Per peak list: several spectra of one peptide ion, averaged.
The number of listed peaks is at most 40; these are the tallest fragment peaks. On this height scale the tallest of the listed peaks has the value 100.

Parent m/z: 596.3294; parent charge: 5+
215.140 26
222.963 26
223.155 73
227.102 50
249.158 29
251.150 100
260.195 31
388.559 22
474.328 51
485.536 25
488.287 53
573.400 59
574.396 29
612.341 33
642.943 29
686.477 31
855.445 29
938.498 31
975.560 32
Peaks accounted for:
y2 +LK	260.195
y4 +TL	474.328
y5 +V	573.400
y6 +L	686.477
b2 +HI	251.150
b9	975.560
b9²⁺	488.287
a2	223.155
TL internal	215.140
PE internal	227.102
y5 iso1	574.396
Rank 1: HIVALRGDLPPGSGKPEMYASDLVTLLK (tentative, 60%)

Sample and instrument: The sample comes from Escherichia coli. Which fragmentation method? HCD.